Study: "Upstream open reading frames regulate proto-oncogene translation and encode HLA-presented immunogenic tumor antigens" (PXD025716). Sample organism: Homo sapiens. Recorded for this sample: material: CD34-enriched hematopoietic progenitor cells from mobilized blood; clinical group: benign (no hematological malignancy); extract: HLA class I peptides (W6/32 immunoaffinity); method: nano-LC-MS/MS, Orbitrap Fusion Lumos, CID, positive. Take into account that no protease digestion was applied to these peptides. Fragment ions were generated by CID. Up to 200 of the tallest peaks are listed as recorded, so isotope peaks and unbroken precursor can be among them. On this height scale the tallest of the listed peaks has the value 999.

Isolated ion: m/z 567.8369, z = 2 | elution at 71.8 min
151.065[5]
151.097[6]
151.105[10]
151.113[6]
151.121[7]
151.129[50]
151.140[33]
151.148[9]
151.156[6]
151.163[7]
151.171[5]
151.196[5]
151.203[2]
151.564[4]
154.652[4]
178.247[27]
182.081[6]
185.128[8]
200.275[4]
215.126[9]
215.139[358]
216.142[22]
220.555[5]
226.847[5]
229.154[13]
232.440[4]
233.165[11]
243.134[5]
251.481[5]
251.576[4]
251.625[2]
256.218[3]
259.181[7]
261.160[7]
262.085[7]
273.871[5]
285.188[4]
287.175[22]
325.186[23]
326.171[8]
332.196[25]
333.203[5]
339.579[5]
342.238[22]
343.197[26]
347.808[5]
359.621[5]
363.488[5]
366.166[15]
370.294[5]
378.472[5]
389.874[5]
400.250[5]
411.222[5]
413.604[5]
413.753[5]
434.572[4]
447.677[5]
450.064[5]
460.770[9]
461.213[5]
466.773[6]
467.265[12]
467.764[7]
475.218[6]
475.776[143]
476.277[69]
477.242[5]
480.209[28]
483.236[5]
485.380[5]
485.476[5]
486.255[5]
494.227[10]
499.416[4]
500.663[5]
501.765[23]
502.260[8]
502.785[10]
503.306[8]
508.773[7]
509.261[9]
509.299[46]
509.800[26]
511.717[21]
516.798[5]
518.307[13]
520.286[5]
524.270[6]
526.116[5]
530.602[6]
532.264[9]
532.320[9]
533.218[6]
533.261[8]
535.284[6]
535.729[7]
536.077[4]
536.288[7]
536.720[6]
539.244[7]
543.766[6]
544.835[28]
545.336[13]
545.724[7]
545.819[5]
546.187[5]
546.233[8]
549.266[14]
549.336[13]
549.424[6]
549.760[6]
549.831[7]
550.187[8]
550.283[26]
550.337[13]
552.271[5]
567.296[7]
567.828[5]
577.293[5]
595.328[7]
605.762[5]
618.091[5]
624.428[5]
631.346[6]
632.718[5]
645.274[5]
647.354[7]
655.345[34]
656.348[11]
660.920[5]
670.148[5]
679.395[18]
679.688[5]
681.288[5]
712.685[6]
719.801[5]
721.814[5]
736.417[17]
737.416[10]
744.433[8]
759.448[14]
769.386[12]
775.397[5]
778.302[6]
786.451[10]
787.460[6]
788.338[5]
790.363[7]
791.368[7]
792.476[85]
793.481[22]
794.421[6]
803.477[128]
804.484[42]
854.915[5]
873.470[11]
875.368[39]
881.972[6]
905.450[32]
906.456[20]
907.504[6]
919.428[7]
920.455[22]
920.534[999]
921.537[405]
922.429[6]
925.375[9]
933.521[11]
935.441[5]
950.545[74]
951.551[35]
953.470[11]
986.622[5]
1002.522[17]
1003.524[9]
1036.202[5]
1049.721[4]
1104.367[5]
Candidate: ALFPHLLQPV
P(correct): 99%
Could also be: none found
Elemental formula: C56H87N13O12
Error: -0.4 ppm
Explained intensity: 67%
Source protein: Exportin-2 (CSE1L, P55060)
Protein positions: 684-693
Order not fixed by the main ion series: P4-L6
Fragment annotation:
185.13 → b2
215.14 → y2
216.14 → y2 isotope
233.17 → int. LF-CO
261.16 → int. LF
325.19 → y3-H2O
326.17 → y3-NH3
332.20 → b3
333.20 → b3 isotope
343.20 → y3
460.77 → b8++
467.27 → y8-NH3++
467.76 → y8-NH3++ isotope
475.78 → y8++
476.28 → y8++ isotope
509.30 → b9++
509.80 → b9++ isotope
532.32 → y9++
679.40 → b6
786.45 → y7-NH3
787.46 → y7-NH3 isotope
792.48 → b7
793.48 → b7 isotope
803.48 → y7
804.48 → y7 isotope
920.53 → b8
921.54 → b8 isotope
933.52 → y8-NH3
950.55 → y8
951.55 → y8 isotope
Likely interfering peptide: DPFPVVNPSY (2+, m/z 567.78): y1 182.08, y3 366.17, y4 480.21, b6 655.35, b7 769.39, y7 775.40, b9 953.47